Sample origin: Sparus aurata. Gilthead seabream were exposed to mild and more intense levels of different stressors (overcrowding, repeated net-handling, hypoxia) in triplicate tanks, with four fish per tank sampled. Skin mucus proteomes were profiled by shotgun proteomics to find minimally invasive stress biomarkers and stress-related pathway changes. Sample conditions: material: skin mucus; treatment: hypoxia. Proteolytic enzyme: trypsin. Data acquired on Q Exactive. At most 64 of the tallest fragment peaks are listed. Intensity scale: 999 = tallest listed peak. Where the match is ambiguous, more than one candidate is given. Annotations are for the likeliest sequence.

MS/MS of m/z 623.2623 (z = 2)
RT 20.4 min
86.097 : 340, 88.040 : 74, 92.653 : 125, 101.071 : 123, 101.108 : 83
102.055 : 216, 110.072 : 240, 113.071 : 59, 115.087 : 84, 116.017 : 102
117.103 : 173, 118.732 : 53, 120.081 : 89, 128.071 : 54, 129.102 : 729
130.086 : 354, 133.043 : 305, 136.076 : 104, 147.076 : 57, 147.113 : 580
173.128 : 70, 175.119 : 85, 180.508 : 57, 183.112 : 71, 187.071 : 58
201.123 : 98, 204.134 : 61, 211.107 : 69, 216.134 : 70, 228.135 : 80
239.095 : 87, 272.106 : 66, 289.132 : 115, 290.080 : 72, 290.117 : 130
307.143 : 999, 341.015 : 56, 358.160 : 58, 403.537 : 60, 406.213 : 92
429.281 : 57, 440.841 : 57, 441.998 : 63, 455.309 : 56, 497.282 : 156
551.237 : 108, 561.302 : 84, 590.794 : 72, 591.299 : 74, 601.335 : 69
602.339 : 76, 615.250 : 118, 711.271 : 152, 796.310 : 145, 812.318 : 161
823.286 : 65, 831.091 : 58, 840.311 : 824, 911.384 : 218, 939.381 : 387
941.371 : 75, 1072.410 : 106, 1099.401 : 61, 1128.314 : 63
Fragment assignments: 147.113: y1; 307.143: y2; 406.213: y3; 551.237: b4; 711.271: b5; 840.311: b6; 939.381: b7; 1099.401: b8; 129.102: y1-H2O; 130.086: y1-NH3; 289.132: y2-H2O; 290.117: y2-NH3; 911.384: y7-H2O; 823.286: b6-NH3; 812.318: a6; 290.080: int. C[Carbamidomethyl]E; 101.108: Imm-K; 102.055: Imm-E; 120.081: Imm-F; 133.043: Imm-C(cam)
Best candidate: RC[Carbamidomethyl]FSC[Carbamidomethyl]EVC[Carbamidomethyl]K
Confidence: very strong
Modified residues: carbamidomethylation on C2, carbamidomethylation on C5 and carbamidomethylation on C8 | Elemental formula: C49H80N16O16S3 | Mass error: +0.0 ppm | Explained intensity: 59% | Bonds covered: 5 of 8 | Source protein: LIM and SH3 domain protein 1 (LASP1, A0A671W8L0) | Precursor neutral mass: 1244.510 Da | Order not shown by the fragments: R1-S4